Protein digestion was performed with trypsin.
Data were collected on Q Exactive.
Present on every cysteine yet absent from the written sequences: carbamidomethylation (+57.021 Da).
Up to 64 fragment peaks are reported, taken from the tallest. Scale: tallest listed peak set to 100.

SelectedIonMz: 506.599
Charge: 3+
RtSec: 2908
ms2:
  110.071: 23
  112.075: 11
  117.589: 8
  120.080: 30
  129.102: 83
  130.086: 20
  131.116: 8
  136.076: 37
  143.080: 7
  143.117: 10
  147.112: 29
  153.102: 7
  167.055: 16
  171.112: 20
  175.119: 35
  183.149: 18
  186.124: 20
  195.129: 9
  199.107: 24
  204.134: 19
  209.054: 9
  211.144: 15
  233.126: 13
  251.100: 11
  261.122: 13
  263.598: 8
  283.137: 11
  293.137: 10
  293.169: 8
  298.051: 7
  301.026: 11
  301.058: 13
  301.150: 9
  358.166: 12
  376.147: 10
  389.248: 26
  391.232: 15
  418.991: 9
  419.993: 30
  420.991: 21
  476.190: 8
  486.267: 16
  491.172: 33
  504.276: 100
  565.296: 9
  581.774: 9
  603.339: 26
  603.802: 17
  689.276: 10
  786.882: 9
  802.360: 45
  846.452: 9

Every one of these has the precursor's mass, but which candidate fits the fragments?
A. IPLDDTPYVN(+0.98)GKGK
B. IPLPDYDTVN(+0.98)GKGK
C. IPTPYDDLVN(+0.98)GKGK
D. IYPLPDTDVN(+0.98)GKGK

Select C (IPTPYDDLVN(+0.98)GKGK).

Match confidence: firm, 99%
Annotation: 147.112: y1, 204.134: y2, 389.248: y4, 195.129: y4++, 504.276: y5, 603.339: y6, 603.802: y11++, 211.144: b2, 802.360: b7, 129.102: y1-H2O, 130.086: y1-NH3, 186.124: y2-H2O, 391.232: b4-H2O, 183.149: a2, 301.150: int(N(+0.98)GK), 376.147: int(PYD), 491.172: int(PYDD), 689.276: int(PTPYDD), 136.076: imm Y